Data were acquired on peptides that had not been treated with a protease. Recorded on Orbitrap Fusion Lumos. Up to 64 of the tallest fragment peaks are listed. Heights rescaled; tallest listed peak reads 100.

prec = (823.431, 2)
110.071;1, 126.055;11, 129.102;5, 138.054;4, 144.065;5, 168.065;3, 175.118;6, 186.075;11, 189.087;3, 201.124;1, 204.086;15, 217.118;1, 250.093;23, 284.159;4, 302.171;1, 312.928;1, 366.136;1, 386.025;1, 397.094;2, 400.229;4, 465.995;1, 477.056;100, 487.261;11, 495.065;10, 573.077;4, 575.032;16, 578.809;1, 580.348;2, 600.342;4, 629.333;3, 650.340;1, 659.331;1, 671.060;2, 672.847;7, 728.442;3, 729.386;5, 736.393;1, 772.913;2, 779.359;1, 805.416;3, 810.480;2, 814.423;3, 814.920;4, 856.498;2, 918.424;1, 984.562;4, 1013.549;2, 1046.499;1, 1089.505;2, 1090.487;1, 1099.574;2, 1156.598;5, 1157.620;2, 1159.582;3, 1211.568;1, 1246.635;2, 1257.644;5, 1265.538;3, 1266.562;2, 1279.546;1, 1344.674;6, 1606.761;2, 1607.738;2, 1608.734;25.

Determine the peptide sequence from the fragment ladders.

The 2+ precursor at m/z 823.431 corresponds to a neutral mass of 1644.847 Da.

y series from the C-terminal end, starting value H2O + H+ (19.018):
y1 175.118: +156.100 = R
y3 400.229: +225.111 = maybe P + Q; order not shown
y4 487.261: +87.032 = S
y5 600.342: +113.081 = L/I
y6 728.442: +128.100 = K
y7 856.498: +128.056 = Q
y8 984.562: +128.064 = Q
y9 1099.574: +115.012 = D
y10 1156.598: +57.024 = G
y11 1257.644: +101.046 = T
y12 1344.674: +87.030 = S
From the end of the y ladder to the whole peptide (MH+): 301.18 = a gap of unknown composition

The b ions, taken from the N-terminus, build up from a proton (1.007):
b2 189.087: +188.080 = maybe G + M, or S + T; order not shown
b3 302.171: +113.084 = L/I
b? 918.424: +616.253 = a gap of unknown composition
b? 1246.635: +328.211 = a gap of unknown composition
Spacing between the final b ion and MH+ minus water: 381.21 = a gap of unknown composition

These singly charged ions give only part of the sequence: <188.080>LSTGDQQKLS<225.111>R. L is written for L/I.

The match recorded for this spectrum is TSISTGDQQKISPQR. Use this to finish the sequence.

188.080 = TS (calculated 188.080)
225.111 = PQ (calculated 225.111)
Calculated mass 1644.843 Da; observed 1644.847 Da.

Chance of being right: 0.99
Ions assigned:
* 175.12 = y1
* 400.23 = y3
* 487.26 = y4
* 600.34 = y5
* 728.44 = y6
* 856.50 = y7
* 984.56 = y8
* 1099.57 = y9
* 1156.60 = y10
* 578.81 = y10++
* 1257.64 = y11
* 629.33 = y11++
* 1344.67 = y12
* 672.85 = y12++
* 729.39 = y13++
* 772.91 = y14++
* 189.09 = b2
* 302.17 = b3
* 918.42 = b9
* 1046.50 = b10
* 1159.58 = b11
* 1246.64 = b12
* 284.16 = b3-H2O
* 814.42 = precursor-H2O++
* 814.92 = precursor-NH3++